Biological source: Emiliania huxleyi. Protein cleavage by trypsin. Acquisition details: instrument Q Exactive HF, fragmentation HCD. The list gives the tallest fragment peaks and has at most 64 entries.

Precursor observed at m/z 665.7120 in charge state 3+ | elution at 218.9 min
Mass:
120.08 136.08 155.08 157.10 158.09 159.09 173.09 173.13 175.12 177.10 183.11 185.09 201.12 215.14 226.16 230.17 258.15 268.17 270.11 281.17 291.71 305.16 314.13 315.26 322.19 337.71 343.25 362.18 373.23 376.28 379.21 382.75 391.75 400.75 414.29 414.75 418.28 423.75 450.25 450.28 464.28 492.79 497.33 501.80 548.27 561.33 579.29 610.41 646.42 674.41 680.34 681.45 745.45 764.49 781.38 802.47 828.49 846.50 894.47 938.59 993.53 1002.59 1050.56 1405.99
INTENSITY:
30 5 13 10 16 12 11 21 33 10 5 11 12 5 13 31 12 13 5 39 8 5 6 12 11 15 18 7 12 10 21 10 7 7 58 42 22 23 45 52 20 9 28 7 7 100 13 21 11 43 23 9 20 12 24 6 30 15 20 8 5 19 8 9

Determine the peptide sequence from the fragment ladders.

Neutral precursor mass: 1994.114 Da, from m/z 665.7120 at charge 3+.

y series read C-terminus first; origin at water plus a proton (19.018):
y1 175.12: +156.10 = R
y2 322.19: +147.07 = F
y3 379.21: +57.02 = G
y4 450.25: +71.04 = A
y5 579.29: +129.04 = E
y6 680.34: +101.05 = T
y7 781.38: +101.04 = T
y8 894.47: +113.09 = L/I
y9 993.53: +99.06 = V
y10 1050.56: +57.03 = G
Remaining mass between the last y ion and MH+: 944.56 = a gap, not read here

We read the b series from the N-terminus, starting from a proton (1.007):
b1 343.25: +342.24 = L/I with the terminal +229.16
b2 414.29: +71.04 = A
b3 561.33: +147.04 = M(+15.99)
b4 674.41: +113.08 = L/I
b5 745.45: +71.04 = A
b6 846.50: +101.05 = T
b(n) 1002.59: +156.09 = tentatively R, or G + V, order unknown

Joining the ladders at b 846.50 and y 1050.56: 99.07 = V

Sequence matched: (+229.16)-IAM(+15.99)LATVGVLTTEAGFR (theoretical mass 1994.107 Da). Telling L from I takes more than these masses.

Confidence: confident
Fragment ions: 120.08 -> Imm-F, 155.08 -> internal AT-H2O, 157.10 -> internal VG, 158.09 -> y1-NH3, 173.09 -> internal AT, 173.13 -> internal TV-CO, 175.12 -> y1, 183.11 -> internal TV-H2O, 201.12 -> internal TV, 215.14 -> internal LT, 230.17 -> tag ion, 258.15 -> internal TVG, 305.16 -> y2-NH3, 315.26 -> a1, 322.19 -> y2, 343.25 -> b1, 362.18 -> y3-NH3, 379.21 -> y3, 414.29 -> b2, 450.25 -> y4, 497.33 -> b3-CH4SO, 561.33 -> b3, 579.29 -> y5, 610.41 -> b4-CH4SO, 646.42 -> a4, 674.41 -> b4, 680.34 -> y6, 681.45 -> b5-CH4SO, 745.45 -> b5, 781.38 -> y7, 828.49 -> b6-H2O, 846.50 -> b6, 894.47 -> y8, 938.59 -> b8-CH4SO, 993.53 -> y9, 1002.59 -> b8, 1050.56 -> y10